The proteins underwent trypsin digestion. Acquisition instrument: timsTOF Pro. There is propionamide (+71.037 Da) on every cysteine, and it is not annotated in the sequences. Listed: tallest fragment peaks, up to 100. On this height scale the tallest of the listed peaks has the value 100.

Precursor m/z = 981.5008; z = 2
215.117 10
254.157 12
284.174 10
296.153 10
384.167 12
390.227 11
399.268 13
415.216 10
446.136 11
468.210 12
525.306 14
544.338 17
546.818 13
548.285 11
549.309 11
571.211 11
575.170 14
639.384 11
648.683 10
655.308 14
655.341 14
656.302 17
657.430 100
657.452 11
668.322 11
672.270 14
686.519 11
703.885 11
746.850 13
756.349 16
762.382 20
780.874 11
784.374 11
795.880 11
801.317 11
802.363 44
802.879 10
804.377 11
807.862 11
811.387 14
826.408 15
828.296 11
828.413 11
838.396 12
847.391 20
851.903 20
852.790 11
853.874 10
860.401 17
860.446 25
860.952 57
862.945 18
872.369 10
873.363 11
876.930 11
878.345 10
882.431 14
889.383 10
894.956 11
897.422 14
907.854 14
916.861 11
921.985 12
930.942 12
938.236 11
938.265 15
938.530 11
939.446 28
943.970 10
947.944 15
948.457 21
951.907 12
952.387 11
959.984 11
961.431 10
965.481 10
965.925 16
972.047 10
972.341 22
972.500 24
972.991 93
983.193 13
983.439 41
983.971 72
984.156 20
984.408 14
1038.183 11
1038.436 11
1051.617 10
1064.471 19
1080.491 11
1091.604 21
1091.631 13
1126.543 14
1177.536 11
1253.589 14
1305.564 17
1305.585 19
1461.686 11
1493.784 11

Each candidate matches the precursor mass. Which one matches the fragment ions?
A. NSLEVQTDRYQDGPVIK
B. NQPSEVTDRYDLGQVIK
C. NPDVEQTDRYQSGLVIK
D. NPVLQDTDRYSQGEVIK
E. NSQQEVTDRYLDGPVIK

B. b and y ion matches: 2 for A, 10 for B, 2 for C, 3 for D and 2 for E.

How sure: 0.99
Assignments: 544.338 y5, 657.430 y6, 1091.631 y9, 703.885 y12++, 860.446 y15++, 655.308 b6, 756.349 b7, 1305.564 b11, 802.363 b14++, 851.903 b15++, 215.117 a2, 972.500 precursor-H2O++, 972.991 precursor-NH3++, 548.285 RYDL internal